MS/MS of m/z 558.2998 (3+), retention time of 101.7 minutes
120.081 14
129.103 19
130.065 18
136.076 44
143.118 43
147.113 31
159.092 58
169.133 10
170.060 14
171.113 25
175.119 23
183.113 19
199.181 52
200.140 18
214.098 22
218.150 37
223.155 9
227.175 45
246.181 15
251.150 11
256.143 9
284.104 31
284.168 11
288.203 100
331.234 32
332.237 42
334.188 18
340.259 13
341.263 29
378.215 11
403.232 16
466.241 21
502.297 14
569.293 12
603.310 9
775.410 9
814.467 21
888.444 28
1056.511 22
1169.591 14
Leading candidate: VAPVHLYNNYVDIR (high, 99%)
Mods: none | Chemical formula: C77H117N21O21 | Mass error: +2.6 ppm | Protein match: Kynureninase (kynu-1, Q18026) | Taxon: Caenorhabditis elegans | Observed mass: 1671.878 Da | Residues whose order the peaks leave open: V1-A2, P3-H5, Y7-Y10
Peak assignments: 288.203 = y2+ | 136.076 = imm(Y) | 143.118 = a2+ | 171.113 = b2+ | 175.119 = y1+ | 1056.511 = y8+ | 334.188 = internal PVH | 403.232 = y3+ | 1169.591 = y9+ | 502.297 = y4+

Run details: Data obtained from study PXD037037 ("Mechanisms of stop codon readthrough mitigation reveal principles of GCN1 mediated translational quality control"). Species in the dataset: Caenorhabditis elegans and Homo sapiens. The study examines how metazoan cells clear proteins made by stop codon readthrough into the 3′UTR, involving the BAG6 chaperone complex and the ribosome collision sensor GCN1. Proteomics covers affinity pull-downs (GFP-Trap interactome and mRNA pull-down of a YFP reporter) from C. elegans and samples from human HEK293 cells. Enzyme: trypsin. Instrument: Q Exactive HF (fragmentation by HCD).